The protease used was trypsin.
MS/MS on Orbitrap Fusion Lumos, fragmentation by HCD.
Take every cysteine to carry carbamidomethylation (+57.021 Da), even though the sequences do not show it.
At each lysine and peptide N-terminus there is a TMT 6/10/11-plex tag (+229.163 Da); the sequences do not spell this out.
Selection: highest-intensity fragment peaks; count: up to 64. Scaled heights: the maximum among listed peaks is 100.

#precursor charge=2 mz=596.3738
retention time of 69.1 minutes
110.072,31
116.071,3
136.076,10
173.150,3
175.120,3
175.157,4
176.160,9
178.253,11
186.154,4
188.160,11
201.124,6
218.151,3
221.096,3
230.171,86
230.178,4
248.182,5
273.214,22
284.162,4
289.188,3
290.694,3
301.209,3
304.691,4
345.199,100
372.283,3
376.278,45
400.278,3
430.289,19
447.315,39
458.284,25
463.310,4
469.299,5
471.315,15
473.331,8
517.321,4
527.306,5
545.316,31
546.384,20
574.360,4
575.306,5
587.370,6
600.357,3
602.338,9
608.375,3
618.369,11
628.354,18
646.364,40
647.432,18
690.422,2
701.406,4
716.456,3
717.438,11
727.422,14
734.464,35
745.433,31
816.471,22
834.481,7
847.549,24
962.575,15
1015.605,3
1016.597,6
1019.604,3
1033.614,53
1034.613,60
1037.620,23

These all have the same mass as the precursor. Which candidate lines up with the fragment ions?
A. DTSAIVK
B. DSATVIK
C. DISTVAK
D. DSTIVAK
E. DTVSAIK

(C)
For the b and y ions, the match counts are 4 for A, 4 for B, 12 for C, 8 for D and 6 for E.

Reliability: 0.99
Ion assignments: 376.278: y1, 447.315: y2, 546.384: y3, 647.432: y4, 734.464: y5, 847.549: y6, 345.199: b1, 458.284: b2, 545.316: b3, 646.364: b4, 745.433: b5, 816.471: b6, 716.456: y5-18, 717.438: y5-17, 527.306: b3-18, 628.354: b4-18, 727.422: b5-18, 430.289: a2, 517.321: a3, 618.369: a4, 587.370: precursor-18^2+, 201.124: int IS, 230.171: cleaved tag